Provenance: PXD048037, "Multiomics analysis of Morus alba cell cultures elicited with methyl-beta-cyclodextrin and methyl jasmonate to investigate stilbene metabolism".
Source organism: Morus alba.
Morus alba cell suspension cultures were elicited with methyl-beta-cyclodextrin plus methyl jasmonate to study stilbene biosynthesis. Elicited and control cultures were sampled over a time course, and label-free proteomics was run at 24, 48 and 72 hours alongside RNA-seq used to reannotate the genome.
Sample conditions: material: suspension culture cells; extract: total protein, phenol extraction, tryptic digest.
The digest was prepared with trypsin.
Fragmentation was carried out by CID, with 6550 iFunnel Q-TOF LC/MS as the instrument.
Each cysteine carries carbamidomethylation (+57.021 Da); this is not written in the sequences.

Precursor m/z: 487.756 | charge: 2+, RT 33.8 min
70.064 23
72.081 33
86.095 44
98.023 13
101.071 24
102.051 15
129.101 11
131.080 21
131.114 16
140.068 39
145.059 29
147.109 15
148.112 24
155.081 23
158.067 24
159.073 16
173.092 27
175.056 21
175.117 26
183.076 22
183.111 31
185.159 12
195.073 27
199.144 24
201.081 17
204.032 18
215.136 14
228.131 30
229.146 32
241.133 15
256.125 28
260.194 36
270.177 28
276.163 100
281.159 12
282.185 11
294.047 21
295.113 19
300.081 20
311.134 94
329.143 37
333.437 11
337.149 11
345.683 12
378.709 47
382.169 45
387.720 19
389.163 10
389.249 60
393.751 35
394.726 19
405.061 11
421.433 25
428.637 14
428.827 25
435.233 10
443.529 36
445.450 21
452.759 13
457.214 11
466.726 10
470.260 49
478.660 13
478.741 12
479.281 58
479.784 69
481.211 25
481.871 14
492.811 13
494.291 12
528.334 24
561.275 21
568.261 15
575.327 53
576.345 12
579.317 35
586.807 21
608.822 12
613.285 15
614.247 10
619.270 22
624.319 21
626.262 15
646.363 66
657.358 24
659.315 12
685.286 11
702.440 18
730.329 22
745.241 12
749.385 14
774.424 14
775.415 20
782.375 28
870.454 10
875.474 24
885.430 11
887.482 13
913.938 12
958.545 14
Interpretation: EAQAWITR, very strong, 99%
Modifications: none; Bond coverage: 6 of 7; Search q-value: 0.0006; Protein match: DUF7725 domain-containing protein (L484_002581, W9QXQ0); Residues: 227-234
Peak assignments: 86.10 imm L/I | 101.07 imm Q | 173.09 a2 | 175.12 y1 | 183.08 b2-18 | 276.16 y2 | 311.13 b3-18 | 329.14 b3 | 378.71 y6-18^2 | 382.17 b4-18 | 387.72 y6^2 | 389.25 y3 | 457.21 int. AQAW | 478.74 p-18^2 | 575.33 y4 | 646.36 y5 | 774.42 y6 | 782.38 b7-18